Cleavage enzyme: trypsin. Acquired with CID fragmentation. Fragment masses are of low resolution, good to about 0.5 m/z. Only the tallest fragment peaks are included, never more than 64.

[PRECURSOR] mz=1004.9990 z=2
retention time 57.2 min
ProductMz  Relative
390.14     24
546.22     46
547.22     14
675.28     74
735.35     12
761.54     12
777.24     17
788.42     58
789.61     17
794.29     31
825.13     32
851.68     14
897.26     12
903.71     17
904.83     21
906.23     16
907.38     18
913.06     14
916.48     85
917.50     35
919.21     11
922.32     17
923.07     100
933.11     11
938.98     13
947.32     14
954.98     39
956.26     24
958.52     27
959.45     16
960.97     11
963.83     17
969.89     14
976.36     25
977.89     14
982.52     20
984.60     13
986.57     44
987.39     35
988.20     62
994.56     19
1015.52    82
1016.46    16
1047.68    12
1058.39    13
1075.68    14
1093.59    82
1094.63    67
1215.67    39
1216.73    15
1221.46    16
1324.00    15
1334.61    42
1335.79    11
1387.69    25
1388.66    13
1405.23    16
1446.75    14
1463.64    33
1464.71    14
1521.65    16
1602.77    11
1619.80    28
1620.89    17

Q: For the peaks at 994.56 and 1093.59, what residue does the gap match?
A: Here the gap is 99.03, a match for valine (V) with its residue mass of 99.07.

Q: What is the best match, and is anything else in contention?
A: {"SNQYETASLVQIEGVNTR": "near certain"}

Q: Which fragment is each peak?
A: y3 (390.14) | y5 (546.22) | y6 (675.28) | y7 (788.42) | y8 (916.48) | y9 (1015.52) | y11 (1215.67) | y13 (1387.69) | b7 (794.29) | b9 (994.56) | b10 (1093.59) | b11 (1221.46) | b12 (1334.61) | b13 (1463.64) | b15 (1619.80) | b7-17 (777.24) | b9-18 (976.36) | b15-17 (1602.77) | y5 M+1 (547.22) | y7 M+1 (789.61) | y8 M+1 (917.50) | y9 M+1 (1016.46) | b10 M+1 (1094.63) | y11 M+1 (1216.73) | b12 M+1 (1335.79) | y13 M+1 (1388.66) | b13 M+1 (1464.71) | b15 M+1 (1620.89)

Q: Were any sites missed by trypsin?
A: Missed cleavages: none.

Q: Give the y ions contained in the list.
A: y3, y5, y6, y7, y8, y9, y11 and y13.